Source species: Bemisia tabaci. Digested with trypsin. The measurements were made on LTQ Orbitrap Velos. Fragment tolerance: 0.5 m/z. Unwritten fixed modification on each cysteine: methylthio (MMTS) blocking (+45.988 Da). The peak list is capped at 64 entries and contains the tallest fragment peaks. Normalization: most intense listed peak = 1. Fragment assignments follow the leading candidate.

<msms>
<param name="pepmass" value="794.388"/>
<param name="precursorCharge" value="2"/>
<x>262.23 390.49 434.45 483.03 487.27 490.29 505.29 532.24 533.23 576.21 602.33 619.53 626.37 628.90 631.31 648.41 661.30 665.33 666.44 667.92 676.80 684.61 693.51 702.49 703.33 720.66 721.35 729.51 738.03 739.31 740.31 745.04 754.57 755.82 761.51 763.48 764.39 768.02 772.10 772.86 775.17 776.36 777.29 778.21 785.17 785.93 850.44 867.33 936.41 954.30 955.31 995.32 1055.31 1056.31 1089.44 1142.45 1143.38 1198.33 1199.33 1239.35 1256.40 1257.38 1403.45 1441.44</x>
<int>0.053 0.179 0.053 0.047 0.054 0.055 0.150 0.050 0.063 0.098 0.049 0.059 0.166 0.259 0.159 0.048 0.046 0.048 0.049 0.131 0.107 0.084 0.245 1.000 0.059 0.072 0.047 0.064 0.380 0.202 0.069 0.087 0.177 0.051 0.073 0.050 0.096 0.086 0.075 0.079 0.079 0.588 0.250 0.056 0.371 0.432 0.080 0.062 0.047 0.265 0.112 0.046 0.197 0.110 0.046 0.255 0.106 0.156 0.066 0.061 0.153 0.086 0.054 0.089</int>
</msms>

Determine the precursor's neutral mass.
That works out to 1586.761 Da: (m/z − 1.00728) × 2.

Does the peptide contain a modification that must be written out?
None.

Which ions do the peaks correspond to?
y2 = 262.23, y5 = 576.21, y6 = 739.31, y7 = 867.33, y8 = 954.30, y9 = 1055.31, y10 = 1142.45, y11 = 1256.40, y11^2 = 628.90, y12 = 1403.45, y12^2 = 702.49, y13^2 = 738.03, b5 = 533.23, b11 = 1198.33, b13 = 1441.44, y4-18 = 487.27, y7-17 = 850.44, y8-18 = 936.41, y11-17 = 1239.35, b9-17 = 995.32, y4 or a5 = 505.29, prec-18^2 = 785.17, y6 M+1 = 740.31, y8 M+1 = 955.31, y9 M+1 = 1056.31, y10 M+1 = 1143.38, b11 M+1 = 1199.33, y11 M+1 = 1257.38

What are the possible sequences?
LAFNSTSQYADKDK (confidence 99%)

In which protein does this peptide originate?
Mitochondrial-processing peptidase subunit alpha (BEMITA_LOCUS7211, A0A9P0F3L7), residues 173 to 186.